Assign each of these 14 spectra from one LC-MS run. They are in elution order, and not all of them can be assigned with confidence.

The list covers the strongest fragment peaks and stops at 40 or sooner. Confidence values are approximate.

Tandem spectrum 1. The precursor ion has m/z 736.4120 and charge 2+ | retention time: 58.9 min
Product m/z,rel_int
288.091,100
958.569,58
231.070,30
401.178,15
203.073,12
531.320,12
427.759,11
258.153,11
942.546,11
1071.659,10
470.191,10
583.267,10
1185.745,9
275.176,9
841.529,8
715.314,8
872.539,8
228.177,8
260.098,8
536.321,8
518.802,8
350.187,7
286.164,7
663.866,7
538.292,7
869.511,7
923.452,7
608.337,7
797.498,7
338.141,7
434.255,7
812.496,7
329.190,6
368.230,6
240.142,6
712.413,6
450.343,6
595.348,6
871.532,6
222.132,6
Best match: DDGLISLQVKQKGA
How sure: 0.90
Calculated mass: 1470.8042 Da | Cleavages seen: 5 of 13 | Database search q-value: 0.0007
Ions assigned: 275.176 y(3); 427.759 y(8)-17(2+); 531.320 y(5); 536.321 y(10)(2+); 583.267 b(6)-18; 871.532 y(8); 958.569 y(9); 1071.659 y(10)

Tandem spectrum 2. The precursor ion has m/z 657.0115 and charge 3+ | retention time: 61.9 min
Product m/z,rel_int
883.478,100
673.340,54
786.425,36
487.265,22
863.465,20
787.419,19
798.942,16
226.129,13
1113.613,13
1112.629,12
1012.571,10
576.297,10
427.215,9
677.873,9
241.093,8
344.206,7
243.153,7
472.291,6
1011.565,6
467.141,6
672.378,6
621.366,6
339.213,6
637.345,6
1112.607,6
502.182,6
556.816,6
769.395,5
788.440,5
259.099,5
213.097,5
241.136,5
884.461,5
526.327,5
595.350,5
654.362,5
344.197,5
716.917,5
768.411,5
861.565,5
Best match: DQEELNKTKPIWTRNP
How sure: 0.99
Calculated mass: 1968.0065 Da | Cleavages seen: 10 of 15 | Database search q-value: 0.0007
Ions assigned: 487.265 y(4); 502.182 b(4); 556.816 y(9)(2+); 673.340 y(5); 677.873 y(11)(2+); 768.411 y(6)-18; 769.395 y(6)-17; 786.425 y(6); 798.942 y(13)(2+); 863.465 y(14)(2+); 883.478 y(7); 1011.565 y(8); 1112.629 y(9)

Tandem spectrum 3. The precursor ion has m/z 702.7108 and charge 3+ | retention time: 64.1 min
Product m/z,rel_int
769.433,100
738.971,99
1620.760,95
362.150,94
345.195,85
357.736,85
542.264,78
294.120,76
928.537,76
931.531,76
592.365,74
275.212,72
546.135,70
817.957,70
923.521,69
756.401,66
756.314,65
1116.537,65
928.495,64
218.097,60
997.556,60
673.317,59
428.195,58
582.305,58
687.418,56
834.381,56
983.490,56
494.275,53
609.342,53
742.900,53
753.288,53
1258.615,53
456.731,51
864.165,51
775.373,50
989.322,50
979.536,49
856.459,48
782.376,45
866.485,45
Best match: DEINKRTAAENEFVTLKK
How sure: 0.90
Calculated mass: 2105.1117 Da | Cleavages seen: 5 of 17 | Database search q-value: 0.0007
Ions assigned: 275.212 y(2); 756.401 b(6); 817.957 y(14)(2+); 866.485 y(15)-17(2+); 928.495 b(8); 931.531 y(16)(2+)

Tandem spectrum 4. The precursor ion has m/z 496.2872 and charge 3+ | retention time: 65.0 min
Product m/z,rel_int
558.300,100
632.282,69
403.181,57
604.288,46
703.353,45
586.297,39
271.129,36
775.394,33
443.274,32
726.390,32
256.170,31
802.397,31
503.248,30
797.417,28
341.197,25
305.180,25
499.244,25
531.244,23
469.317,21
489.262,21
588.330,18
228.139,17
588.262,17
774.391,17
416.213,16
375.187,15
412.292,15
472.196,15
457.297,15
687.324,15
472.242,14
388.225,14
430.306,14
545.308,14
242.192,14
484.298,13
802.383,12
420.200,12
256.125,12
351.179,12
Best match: DMRQTVAVGVIKAV
How sure: 0.90
Calculated mass: 1485.8337 Da | Cleavages seen: 5 of 13 | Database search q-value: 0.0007
Ions assigned: 375.187 a(3); 403.181 b(3); 412.292 y(4)-18; 430.306 y(4); 531.244 b(4); 604.288 a(5); 632.282 b(5); 802.383 b(7)

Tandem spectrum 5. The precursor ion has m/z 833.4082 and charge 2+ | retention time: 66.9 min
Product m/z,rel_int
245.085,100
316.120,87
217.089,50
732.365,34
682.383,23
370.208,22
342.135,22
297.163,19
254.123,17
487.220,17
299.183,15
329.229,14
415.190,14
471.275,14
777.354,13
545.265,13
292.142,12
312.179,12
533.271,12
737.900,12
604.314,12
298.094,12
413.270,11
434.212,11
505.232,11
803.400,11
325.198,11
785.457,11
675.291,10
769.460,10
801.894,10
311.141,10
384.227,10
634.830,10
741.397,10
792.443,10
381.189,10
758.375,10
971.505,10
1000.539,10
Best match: DEAVAYGAAVQAAILM(ox)G
How sure: 0.60
Ions assigned: 316.120 b(3); 415.190 b(4); 777.354 b(8)

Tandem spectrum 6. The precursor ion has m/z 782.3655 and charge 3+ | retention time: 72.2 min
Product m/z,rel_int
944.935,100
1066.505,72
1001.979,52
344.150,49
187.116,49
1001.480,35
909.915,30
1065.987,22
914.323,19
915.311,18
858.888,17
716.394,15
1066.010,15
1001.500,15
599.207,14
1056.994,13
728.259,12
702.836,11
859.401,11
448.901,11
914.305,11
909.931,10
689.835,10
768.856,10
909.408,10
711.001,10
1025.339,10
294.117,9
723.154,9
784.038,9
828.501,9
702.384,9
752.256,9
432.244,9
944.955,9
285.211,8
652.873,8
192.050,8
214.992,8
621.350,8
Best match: DVEIATYRKLLEGEEC[+45.9877]RMSG
How sure: 0.90
Ions assigned: 294.117 y(3); 344.150 b(3); 599.207 y(5); 711.001 y(18)(3+); 716.394 b(12)(2+); 728.259 y(6); 768.856 y(13)-17(2+); 858.888 y(14)(2+); 909.408 y(15)(2+); 914.323 y(8); 944.935 y(16)(2+); 1001.480 y(17)(2+); 1001.979 y(17)(2+) M+1; 1025.339 y(9)-18; 1056.994 y(18)-18(2+); 1066.010 y(18)(2+)

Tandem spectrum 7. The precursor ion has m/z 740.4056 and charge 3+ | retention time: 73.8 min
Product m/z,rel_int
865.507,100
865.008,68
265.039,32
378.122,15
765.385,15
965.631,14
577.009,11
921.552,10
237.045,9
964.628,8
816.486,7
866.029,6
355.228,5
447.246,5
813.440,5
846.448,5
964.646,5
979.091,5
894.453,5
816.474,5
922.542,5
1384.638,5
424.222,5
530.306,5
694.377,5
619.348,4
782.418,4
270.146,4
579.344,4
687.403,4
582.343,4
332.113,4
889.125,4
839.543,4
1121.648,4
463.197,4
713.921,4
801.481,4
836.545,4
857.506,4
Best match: DC[+45.9877]ILPPTRPTDKPLRLPLQ
How sure: 0.90
Ions assigned: 378.122 b(3); 582.343 y(10)-17(2+); 816.486 y(14)(2+); 836.545 y(7); 865.008 y(15)(2+); 865.507 y(15)(2+) M+1; 921.552 y(16)(2+); 964.628 y(8)

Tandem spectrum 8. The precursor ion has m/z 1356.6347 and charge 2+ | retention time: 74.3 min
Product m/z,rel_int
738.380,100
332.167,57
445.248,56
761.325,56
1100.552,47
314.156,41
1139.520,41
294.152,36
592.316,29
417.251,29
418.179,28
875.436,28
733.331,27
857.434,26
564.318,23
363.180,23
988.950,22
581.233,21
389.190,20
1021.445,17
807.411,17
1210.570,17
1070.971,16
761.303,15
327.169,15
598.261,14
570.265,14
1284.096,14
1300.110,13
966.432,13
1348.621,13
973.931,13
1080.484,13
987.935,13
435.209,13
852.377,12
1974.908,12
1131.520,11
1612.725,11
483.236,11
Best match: DYRYYPYQSFQTPQHPSFLFQ
How sure: 0.90
Calculated mass: 2711.2445 Da | Cleavages seen: 7 of 20 | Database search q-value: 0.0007
Ions assigned: 363.180 int(PQH); 418.179 b(3)-17; 483.236 int(YRY); 570.265 a(4); 581.233 b(4)-17; 592.316 int(PSFLF); 598.261 b(4); 733.331 a(5); 738.380 y(6); 761.325 b(5); 857.434 y(7)-18; 875.436 y(7); 987.935 b(15)(2+); 1021.445 b(7); 1070.971 b(17)-18(2+); 1100.552 y(9); 1139.520 y(18)(2+); 1612.725 b(12); 1974.908 b(15)

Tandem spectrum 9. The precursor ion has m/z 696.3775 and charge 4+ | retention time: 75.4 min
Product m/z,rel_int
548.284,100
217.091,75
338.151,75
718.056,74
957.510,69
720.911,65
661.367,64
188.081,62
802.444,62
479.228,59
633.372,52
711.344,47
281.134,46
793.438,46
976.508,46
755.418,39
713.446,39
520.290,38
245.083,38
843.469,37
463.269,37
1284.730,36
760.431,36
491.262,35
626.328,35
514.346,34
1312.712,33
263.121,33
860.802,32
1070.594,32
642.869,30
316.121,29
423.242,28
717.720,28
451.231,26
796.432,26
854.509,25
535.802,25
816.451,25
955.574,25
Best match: DEAQSKRGILTLKYPIEHGIITNW
How sure: 0.60
Ions assigned: 720.911 b(13)(2+); 793.438 b(14)-18(2+); 802.444 b(14)(2+); 1284.730 a(12); 1312.712 b(12)

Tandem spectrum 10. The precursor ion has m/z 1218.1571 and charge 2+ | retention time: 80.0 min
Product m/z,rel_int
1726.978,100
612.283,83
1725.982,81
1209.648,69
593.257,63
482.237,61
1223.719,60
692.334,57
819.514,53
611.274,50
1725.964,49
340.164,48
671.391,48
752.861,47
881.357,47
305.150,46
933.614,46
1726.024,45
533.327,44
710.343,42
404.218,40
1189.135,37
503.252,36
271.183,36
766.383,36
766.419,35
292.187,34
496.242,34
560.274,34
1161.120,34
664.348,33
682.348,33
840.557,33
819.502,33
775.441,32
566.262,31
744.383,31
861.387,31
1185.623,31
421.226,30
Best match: DGVTHTVPIYEGYALPHAILRL
How sure: 0.60
Ions assigned: 593.257 b(6)-18; 611.274 b(6); 682.348 a(7); 692.334 b(7)-18; 710.343 b(7); 819.514 y(7); 1209.648 prec-17(2+); 1223.719 y(11); 1725.964 y(15); 1726.978 y(15) M+1

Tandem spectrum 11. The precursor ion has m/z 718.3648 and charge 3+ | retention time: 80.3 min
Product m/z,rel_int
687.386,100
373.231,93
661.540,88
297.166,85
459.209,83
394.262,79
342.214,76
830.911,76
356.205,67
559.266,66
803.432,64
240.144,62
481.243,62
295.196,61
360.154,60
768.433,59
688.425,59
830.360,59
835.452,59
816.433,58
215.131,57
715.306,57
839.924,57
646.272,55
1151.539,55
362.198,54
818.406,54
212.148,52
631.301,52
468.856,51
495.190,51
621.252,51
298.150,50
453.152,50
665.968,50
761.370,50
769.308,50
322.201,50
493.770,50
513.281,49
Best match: MKLNISFPATGC[+45.9877]QKLIEVD
How sure: 0.60
Ions assigned: 356.205 b(3)-17; 373.231 b(3); 687.386 b(6); 816.433 b(7)-18; 830.911 b(15)-18(2+); 839.924 b(15)(2+); 1151.539 y(10)

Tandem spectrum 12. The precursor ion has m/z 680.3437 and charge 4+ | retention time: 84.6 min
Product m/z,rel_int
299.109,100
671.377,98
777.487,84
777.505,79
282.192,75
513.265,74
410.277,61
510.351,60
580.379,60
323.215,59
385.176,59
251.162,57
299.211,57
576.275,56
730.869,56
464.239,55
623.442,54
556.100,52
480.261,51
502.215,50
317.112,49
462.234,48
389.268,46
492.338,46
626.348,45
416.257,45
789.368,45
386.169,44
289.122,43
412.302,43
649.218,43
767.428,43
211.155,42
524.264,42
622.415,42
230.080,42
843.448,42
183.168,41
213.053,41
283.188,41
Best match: DNSLKIISNASC[+45.9877]TTNC[+45.9877]LAPLAKVIH
How sure: 0.60
Ions assigned: 213.053 b(2)-17; 230.080 b(2); 317.112 b(3); 416.257 y(8)-17(2+); 671.377 b(6); 767.428 b(7)-17; 777.505 y(7)

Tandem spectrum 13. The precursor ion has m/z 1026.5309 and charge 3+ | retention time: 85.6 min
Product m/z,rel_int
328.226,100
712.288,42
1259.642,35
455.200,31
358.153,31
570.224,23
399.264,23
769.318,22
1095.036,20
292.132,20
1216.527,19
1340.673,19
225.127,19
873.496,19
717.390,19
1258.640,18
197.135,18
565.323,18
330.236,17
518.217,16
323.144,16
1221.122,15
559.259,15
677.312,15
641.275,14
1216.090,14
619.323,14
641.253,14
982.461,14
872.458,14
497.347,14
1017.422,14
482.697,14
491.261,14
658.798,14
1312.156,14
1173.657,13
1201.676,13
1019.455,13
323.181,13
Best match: DPPMEAAGFTAQVIILNHPGQISAGYAPVL
How sure: 0.90
Calculated mass: 3076.5692 Da | Cleavages seen: 9 of 29 | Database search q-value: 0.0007
Ions assigned: 292.132 b(3)-18; 328.226 y(3); 399.264 y(4); 570.224 b(5); 641.253 b(6); 712.288 b(7); 769.318 b(8); 873.496 y(17)-17(2+); 1017.422 b(10); 1216.527 b(12); 1221.122 b(24)-18(2+); 1258.640 b(25)(2+)

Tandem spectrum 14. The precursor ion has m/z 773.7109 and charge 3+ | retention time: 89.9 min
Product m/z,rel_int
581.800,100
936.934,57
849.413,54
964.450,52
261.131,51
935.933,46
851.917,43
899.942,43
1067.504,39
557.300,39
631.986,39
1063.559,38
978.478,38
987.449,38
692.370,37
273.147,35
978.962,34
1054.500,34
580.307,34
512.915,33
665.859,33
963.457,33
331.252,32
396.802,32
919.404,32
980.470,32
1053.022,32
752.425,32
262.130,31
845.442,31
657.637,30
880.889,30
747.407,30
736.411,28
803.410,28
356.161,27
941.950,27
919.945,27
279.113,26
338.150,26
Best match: DRTIAYENKALM[+15.9949]LC[+45.9877]EGLFVA
How sure: 0.90
Ions assigned: 356.161 b(3)-17; 581.800 b(10)(2+); 849.413 b(7); 935.933 b(16)(2+); 963.457 b(8)

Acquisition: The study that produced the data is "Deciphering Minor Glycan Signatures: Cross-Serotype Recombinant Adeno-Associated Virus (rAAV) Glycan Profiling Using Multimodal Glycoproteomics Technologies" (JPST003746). The sample: organism: adeno-associated virus (recombinant vector); strain: AAV serotype 5; material: purified recombinant AAV vector preparation. Protease used: Asp-N. Spectrometer: timsTOF fleX MALDI-2.